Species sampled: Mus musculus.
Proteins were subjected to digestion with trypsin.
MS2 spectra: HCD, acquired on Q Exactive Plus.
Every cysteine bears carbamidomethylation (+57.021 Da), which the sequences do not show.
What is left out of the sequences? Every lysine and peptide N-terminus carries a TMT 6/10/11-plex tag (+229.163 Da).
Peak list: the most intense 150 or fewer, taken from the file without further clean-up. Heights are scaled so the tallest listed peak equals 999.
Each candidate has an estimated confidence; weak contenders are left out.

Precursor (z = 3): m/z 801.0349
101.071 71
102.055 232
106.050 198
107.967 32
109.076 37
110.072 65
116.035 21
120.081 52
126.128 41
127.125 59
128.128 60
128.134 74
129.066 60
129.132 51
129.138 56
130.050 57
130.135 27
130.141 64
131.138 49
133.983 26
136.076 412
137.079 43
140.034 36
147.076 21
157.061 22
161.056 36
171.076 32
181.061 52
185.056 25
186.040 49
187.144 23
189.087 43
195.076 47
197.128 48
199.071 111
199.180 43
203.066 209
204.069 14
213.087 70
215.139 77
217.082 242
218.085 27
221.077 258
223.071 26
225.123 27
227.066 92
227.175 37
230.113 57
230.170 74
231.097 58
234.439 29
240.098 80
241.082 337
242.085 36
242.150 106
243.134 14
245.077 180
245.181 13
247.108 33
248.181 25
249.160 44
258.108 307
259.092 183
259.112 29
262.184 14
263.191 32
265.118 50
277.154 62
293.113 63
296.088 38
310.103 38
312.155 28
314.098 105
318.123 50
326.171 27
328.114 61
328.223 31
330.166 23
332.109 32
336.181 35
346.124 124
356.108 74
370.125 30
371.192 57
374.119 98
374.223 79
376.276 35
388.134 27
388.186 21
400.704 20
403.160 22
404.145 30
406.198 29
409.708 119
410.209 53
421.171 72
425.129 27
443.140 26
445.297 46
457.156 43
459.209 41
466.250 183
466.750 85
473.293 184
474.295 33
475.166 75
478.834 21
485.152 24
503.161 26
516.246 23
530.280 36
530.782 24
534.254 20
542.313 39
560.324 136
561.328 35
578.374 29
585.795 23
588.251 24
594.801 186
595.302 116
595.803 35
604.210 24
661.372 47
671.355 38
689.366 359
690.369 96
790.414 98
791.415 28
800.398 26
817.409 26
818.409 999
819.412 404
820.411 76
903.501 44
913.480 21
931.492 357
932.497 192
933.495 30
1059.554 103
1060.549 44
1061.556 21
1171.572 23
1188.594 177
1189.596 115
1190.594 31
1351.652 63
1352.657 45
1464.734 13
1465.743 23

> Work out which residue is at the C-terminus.
Serine, i.e. S.

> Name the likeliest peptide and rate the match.
GSVSEEIQEYLITDEEEDS
Chance of being right: 99%

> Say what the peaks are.
immonium Q at 101.071, immonium E at 102.055, y1 at 106.050, reporter ion at 126.128, reporter ion at 127.125, reporter ion at 128.128, reporter ion at 128.134, reporter ion at 129.132, reporter ion at 129.138, reporter ion at 130.135, reporter ion at 130.141, reporter ion at 131.138, immonium Y at 136.076, immonium Y isotope at 137.079, int. IT-CO at 187.144, int. SE-CO at 189.087, int. IT-H2O at 197.128, int. SE-H2O at 199.071, int. LI-CO at 199.180, y2-H2O at 203.066, y2-H2O isotope at 204.069, int. IT at 215.139, int. SE at 217.082, int. SE isotope at 218.085, y2 at 221.077, int. EI-H2O at 225.123, int. DE-H2O at 227.066, int. LI at 227.175, int. QE-CO at 230.113, intact tag at 230.170, int. EE-CO at 231.097, int. QE-H2O at 240.098, int. EE-H2O at 241.082, int. EE-H2O isotope at 242.085, int. IQ at 242.150, int. EI at 243.134, int. DE at 245.077, int. YL-CO at 249.160, int. QE at 258.108, int. EE at 259.092, int. QE isotope at 259.112, int. EY-CO at 265.118, int. YL at 277.154, int. EY at 293.113, int. ITD-H2O at 312.155, int. SEE-H2O at 328.114, int. LIT at 328.223, int. ITD at 330.166, y3-H2O at 332.109, int. SEE at 346.124, int. DEE-H2O at 356.108, int. EEE-H2O at 370.125, int. EIQ at 371.192, int. DEE at 374.119, b2 at 374.223, int. EEE at 388.134, int. EYL-H2O at 388.186, int. QEY-H2O at 403.160, int. EYL at 406.198, int. QEY at 421.171, a3 at 445.297, int. SEEI at 459.209, b3 at 473.293, b3 isotope at 474.295, int. TDEE at 475.166, int. DEEE at 503.161, int. IQEY at 534.254, b4-H2O at 542.313, b4 at 560.324, b4 isotope at 561.328, a5 at 661.372, b5-H2O at 671.355, b5 at 689.366, b5 isotope at 690.369, a6 at 790.414, a6 isotope at 791.415, b6 at 818.409, b6 isotope at 819.412, b6 2nd isotope at 820.411, a7 at 903.501, b7-H2O at 913.480, b7 at 931.492, b7 isotope at 932.497, b7 2nd isotope at 933.495, b8 at 1059.554, b8 isotope at 1060.549, b8 2nd isotope at 1061.556, b9-NH3 at 1171.572, b9 at 1188.594, b9 isotope at 1189.596, b9 2nd isotope at 1190.594, b10 at 1351.652, b10 isotope at 1352.657, b11 at 1464.734, b11 isotope at 1465.743

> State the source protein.
Cytoplasmic tRNA 2-thiolation protein 2 (Ctu2, Q3U308), residues 496 to 514.

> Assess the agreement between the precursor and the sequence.
The error is -3.2 ppm relative to the theoretical m/z of 801.0375.